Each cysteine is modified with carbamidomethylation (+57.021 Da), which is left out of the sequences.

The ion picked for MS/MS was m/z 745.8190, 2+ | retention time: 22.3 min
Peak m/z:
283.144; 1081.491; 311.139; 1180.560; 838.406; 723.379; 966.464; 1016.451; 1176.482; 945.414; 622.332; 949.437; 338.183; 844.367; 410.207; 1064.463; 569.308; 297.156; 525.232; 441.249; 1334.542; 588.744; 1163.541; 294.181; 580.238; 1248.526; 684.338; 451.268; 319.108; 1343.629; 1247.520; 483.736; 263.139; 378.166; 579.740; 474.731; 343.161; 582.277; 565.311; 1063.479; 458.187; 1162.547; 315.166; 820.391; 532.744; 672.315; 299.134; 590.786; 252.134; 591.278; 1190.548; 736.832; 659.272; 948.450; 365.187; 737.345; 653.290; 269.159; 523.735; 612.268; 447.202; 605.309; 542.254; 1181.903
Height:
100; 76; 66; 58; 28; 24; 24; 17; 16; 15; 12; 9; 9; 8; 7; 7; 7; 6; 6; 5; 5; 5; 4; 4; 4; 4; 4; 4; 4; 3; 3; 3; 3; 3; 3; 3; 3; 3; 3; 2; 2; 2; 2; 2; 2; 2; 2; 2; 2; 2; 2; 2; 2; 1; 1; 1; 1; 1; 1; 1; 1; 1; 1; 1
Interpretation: GVSACATCDGAFFK - fairly confident, 90%
Elemental formula: C63H95N17O21S2
Calculated monoisotopic mass: 1489.6330 Da
Mass error: -6.4 ppm
Matched intensity: 18%
Backbone bonds with an ion: 10 of 13
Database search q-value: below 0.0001
Protein: Thioredoxin reductase (trxB, Q1DAY1)
Residues: 140-153
Measured neutral mass: 1489.623 Da
Order not shown by the fragments: G1-V2, G10-A11, F13-K14
Identified fragments: y9 1016.451, y10 1176.482, y8 945.414, y7 844.367, y5 569.308, b4-18 297.156, y3 441.249, y12 1334.542, y10^2 588.744, y2 294.181, y10-18^2 isotope 580.238, y11 isotope 1248.526, y6 684.338, y11 1247.520, y10-18^2 579.740, b4 315.166, y12-17^2 659.272
Probable co-eluting peptide: FYVDQDTGNLYR, 2+, precursor 745.85. Ions: b2 311.139, y2 338.183, b3 410.207, y3 451.268, b4 525.232, y4 565.311, y5 622.332, b5 653.290, y6 723.379, y7 838.406, y8 966.464, y9 1081.491, y10 1180.560, y11 1343.629

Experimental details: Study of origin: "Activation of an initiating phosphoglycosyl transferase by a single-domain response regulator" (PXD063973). The sample was prepared from Myxococcus xanthus DK 1622. Digestion protease: trypsin. For these measurements the instrument was Orbitrap Exploris 480 and fragmentation was done by HCD.